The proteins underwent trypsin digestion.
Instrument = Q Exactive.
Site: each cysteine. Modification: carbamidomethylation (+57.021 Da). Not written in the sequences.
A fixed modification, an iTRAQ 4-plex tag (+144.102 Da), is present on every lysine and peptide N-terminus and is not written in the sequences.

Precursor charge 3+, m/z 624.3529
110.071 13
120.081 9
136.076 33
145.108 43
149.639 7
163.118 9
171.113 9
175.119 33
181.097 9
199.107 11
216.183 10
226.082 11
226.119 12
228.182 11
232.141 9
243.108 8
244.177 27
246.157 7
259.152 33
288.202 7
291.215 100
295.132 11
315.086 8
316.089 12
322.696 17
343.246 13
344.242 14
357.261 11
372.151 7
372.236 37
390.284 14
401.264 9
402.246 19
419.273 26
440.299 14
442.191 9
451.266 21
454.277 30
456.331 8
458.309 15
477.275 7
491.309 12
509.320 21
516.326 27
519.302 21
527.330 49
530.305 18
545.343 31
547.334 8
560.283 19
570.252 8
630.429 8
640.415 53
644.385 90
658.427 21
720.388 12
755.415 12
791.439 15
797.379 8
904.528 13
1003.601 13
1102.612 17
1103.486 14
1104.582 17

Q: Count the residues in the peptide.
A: Residues: 14.

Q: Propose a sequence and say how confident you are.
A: VLTSLPTENQPQQK
Conf.: 99%
Other candidates: none found

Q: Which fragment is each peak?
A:
whole tag: 145.108
int PT-CO: 171.113
int PT-H2O: 181.097
int PT: 199.107
a1: 216.183
int QP: 226.119
int NQ: 243.108
b1: 244.177
y1: 291.215
y4++: 322.696
b2: 357.261
int ENQ: 372.151
y2-H2O: 401.264
y2-NH3: 402.246
y2: 419.273
b3-H2O: 440.299
int PTEN: 442.191
b3: 458.309
b4-H2O: 527.330
y3-NH3: 530.305
b4: 545.343
y3: 547.334
int PTENQ: 570.252
a5: 630.429
b5-H2O: 640.415
y4: 644.385
b5: 658.427
y5-NH3: 755.415